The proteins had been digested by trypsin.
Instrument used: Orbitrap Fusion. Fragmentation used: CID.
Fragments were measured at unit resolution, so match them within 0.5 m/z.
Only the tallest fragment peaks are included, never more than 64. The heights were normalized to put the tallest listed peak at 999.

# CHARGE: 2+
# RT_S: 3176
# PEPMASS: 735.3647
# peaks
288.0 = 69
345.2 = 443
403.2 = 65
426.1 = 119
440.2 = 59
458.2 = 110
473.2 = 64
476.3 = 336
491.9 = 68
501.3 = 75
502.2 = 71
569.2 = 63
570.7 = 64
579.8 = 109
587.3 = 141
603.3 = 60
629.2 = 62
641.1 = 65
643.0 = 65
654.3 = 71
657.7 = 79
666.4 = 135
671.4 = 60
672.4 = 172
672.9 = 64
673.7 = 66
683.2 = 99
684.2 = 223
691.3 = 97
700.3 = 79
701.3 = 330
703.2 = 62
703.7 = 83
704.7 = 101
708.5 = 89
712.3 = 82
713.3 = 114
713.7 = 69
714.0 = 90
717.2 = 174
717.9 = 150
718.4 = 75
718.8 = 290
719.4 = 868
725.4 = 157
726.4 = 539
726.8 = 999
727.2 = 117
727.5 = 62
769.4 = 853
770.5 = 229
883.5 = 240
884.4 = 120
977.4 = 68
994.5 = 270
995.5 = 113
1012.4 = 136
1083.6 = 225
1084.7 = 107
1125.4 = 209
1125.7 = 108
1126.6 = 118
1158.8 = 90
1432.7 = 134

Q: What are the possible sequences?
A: ADTVAENPPVMPTK (0.99)

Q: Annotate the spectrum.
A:
345.2,y3
476.3,y4
672.4,y6
769.4,y7
883.5,y8
1012.4,y9
1083.6,y10
700.3,y13++
288.0,b3
458.2,b5
587.3,b6
701.3,b7
994.5,b10
1125.4,b11
654.3,y6-H2O
440.2,b5-H2O
569.2,b6-H2O
684.2,b7-NH3
977.4,b10-NH3
726.8,prec-H2O++
770.5,y7 isotope
884.4,y8 isotope
1084.7,y10 isotope

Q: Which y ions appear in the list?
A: y3, y4, y6, y7, y8, y9, y10 and y13.

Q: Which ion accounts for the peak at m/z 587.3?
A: For m/z 587.3, the assignment is b6: the first 6 residues (ADTVAE), charge 1+.

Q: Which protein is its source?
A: Flavodoxin-like domain-containing protein (AB1Y20_004401, A0AB34IYQ8), residues 56 to 69.

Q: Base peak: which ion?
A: The signal at m/z 726.8 is annotated prec-H2O++: the whole peptide after loss of water.